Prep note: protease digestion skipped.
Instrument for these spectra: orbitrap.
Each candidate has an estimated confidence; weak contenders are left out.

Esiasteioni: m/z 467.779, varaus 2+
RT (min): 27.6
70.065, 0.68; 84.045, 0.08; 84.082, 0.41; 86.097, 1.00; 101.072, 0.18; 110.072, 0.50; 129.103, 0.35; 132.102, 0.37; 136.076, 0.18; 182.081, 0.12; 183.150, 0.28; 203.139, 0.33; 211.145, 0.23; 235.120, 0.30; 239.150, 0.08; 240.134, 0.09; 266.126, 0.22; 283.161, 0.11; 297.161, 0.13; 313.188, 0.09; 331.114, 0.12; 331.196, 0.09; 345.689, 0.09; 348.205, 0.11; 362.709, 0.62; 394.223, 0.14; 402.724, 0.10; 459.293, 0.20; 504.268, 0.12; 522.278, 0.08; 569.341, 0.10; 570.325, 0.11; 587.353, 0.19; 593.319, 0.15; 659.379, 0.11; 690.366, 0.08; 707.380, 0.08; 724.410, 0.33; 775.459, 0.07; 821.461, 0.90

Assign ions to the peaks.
{"imm. P": 70.065, "imm. Q-NH3": 84.045, "imm. K-NH3": 84.082, "imm. L/I": 86.097, "imm. Q": 101.072, "imm. H": 110.072, "y1": 132.102, "a2": 183.150, "y2": 203.139, "b2": 211.145, "int. PH": 235.120, "int. HQ": 266.126, "y3-H2O": 313.188, "y3": 331.196, "b3": 348.205, "y6 2+": 362.709, "int. HQK": 394.223, "y7-NH3 2+": 402.724, "y4": 459.293, "int. HQKQ": 522.278, "y5-NH3": 570.325, "y5": 587.353, "int. PHQKQA": 690.366, "y6-NH3": 707.380, "y6": 724.410, "y7": 821.461}

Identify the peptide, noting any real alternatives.
LPHQKQAL - secure

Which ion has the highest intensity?
The ion imm. L/I gives the peak at m/z 86.097; it corresponds to the immonium ion of leucine or isoleucine.